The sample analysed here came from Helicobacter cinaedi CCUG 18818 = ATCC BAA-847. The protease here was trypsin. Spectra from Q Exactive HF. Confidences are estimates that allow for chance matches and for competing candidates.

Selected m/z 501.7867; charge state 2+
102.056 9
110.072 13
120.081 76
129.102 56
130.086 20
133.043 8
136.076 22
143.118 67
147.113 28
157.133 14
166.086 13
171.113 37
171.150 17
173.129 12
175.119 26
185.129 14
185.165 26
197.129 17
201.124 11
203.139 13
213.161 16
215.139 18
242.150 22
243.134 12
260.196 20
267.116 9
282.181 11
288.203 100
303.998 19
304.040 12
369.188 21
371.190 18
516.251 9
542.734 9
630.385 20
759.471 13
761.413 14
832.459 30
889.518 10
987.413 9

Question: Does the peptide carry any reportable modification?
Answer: No modification to report.

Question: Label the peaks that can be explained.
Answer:
immonium E: 102.056
y(1)-H2O: 129.102
y(1)-NH3: 130.086
a(2): 143.118
y(1): 147.113
b(2): 171.113
b(3): 242.150
y(2): 260.196
LQE internal: 371.190
y(5): 630.385
y(6): 761.413
y(7): 832.459

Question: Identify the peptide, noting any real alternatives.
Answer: {"GLAMLQEIK": "near certain"}

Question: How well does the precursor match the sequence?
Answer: Calculated m/z 501.7863 implies an error of +0.9 ppm.

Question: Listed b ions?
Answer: b2 and b3.

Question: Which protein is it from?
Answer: 2-dehydro-3-deoxyphosphooctonate aldolase (kdsA, A0AAI8QG81), residues 62 to 70.

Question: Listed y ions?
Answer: y1, y2, y5, y6 and y7.